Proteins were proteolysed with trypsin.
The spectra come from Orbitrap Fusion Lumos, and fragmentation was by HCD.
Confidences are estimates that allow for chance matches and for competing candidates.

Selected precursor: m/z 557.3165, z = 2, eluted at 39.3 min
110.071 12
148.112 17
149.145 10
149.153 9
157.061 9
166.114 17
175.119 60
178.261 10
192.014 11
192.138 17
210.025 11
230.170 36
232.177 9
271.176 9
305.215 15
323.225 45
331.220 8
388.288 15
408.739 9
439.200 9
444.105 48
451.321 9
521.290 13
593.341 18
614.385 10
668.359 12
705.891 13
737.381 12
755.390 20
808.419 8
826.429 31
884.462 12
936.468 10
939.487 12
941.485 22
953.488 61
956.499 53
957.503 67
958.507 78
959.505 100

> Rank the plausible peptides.
(tmtpro)-SEFSALR, 99%

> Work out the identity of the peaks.
175.12	y1
826.43	b5
755.39	b4
593.34	y5
305.22	tag ion
521.29	b2
737.38	b4-H2O
668.36	b3
271.18	y2-NH3
808.42	b5-H2O

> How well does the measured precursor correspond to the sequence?
The error is +3.0 ppm relative to the theoretical m/z of 557.3148.

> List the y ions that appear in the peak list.
y1 and y5.